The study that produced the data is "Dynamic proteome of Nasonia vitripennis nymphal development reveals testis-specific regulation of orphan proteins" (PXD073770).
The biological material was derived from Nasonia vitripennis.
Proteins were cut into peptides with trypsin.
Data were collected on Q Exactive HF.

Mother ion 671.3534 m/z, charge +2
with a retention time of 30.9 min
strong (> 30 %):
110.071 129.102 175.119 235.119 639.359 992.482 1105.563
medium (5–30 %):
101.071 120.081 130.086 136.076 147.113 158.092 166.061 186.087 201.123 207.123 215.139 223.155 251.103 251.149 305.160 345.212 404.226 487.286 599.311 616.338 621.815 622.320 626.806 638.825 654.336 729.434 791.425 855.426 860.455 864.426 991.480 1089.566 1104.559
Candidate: KSGTLPLSTYM(+15.99)K
How sure: uncertain, 60%
Competing matches: other [uncertain, 40%]
Assignments: 147.113 y1 | 855.426 y7 | 487.286 b5 | 129.102 y1-H2O | 130.086 y1-NH3 | 791.425 y7-CH4SO | 639.359 prec-CH4SO^2 | 136.076 imm. Y